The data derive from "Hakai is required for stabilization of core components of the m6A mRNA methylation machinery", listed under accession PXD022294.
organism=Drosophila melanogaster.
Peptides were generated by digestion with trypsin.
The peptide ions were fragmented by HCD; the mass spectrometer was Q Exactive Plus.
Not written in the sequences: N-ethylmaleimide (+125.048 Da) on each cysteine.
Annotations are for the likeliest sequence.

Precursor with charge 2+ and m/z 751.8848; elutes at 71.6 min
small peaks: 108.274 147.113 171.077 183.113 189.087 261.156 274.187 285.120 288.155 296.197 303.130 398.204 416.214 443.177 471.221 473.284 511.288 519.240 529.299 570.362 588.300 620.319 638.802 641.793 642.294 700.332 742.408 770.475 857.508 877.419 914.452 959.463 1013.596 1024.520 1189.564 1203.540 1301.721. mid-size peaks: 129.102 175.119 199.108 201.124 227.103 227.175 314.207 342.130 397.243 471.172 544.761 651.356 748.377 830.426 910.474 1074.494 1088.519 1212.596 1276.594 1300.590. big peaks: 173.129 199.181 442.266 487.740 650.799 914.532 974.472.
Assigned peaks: 175.119 is y1, 199.181 is a2, 227.175 is b2, 274.187 is y2, 285.120 is int STN-18, 296.197 is b3-18, 303.130 is int STN, 314.207 is b3, 397.243 is b4-18, 416.214 is int ISTN, 473.284 is y4, 487.740 is y8^2, 511.288 is b5-18, 529.299 is b5, 544.761 is y9^2, 620.319 is y5, 638.802 is y11^2, 748.377 is y6, 877.419 is y7, 910.474 is y8-64, 974.472 is y8, 1024.520 is y9-64, 1088.519 is y9, 1189.564 is y10, 1212.596 is y11-64, 1276.594 is y11
Top candidate: LISTNPEQM[Oxidation]QAVR, 99%
Monoisotopic mass: 1501.7559 Da; Cleavages seen: 10 of 12; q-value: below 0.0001; Neutral mass: 1501.755 Da; Order taken from the database: Q10-A11
Looks chimeric with: SLSSNVGSTVKPPTK, charge 2, m/z 751.41; its peaks: 147.113 is y1, 201.124 is b2, 288.155 is b3, 442.266 is y4, 570.362 is y5, 588.300 is b6, 770.475 is y7, 857.508 is y8, 914.532 is y9, 1013.596 is y10